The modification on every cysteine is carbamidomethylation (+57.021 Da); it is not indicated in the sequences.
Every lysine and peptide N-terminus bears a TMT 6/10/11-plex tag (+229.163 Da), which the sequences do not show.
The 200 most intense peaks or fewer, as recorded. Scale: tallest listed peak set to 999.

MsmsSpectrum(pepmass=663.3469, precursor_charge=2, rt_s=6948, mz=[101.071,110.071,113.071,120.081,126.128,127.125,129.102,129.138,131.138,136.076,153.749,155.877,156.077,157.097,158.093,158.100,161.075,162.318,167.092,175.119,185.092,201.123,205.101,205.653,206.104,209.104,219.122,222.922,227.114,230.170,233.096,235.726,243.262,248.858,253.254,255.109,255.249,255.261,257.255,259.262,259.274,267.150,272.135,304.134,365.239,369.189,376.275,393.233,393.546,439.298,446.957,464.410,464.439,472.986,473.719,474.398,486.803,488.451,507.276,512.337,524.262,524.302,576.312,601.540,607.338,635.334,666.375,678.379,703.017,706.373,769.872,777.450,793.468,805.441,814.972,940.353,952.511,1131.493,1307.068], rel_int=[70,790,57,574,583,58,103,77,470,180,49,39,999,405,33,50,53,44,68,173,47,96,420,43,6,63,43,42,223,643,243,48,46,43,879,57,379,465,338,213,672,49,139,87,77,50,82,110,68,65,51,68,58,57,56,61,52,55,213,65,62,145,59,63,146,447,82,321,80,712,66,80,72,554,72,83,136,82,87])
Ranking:
1. YNQAVFFAH (0.99)
Mass error: +1.9 ppm; Bond coverage: 8 of 8; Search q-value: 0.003; Organism: Mytilus galloprovincialis; Neutral mass: 1324.679 Da; Peptide ends: one end was not made by the enzyme; Residues whose order the peaks leave open: none
Peak identities: y1 (156.077), y2 (227.114), b1 (393.233), b2 (507.276), b3 (635.334), b4 (706.373), b5 (805.441), b6 (952.511), y2-H2O (209.104), a1 (365.239), a3 (607.338), a4 (678.379), a5 (777.450), immonium Q (101.071), immonium H (110.071), immonium F (120.081), immonium Y (136.076), cleaved tag (230.170), reporter (126.128), reporter (127.125), reporter (129.138), reporter (131.138)

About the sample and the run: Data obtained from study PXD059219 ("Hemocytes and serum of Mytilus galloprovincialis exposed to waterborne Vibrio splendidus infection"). Origin (species): Mytilus galloprovincialis. Conditions of this sample: run type: fraction series; material: hemocytes; tmt mix: 5 control and 5 Vibrio splendidus infected pools; fraction: high pH fraction 6. The proteins had been digested by trypsin. Data acquired on LTQ Orbitrap Elite.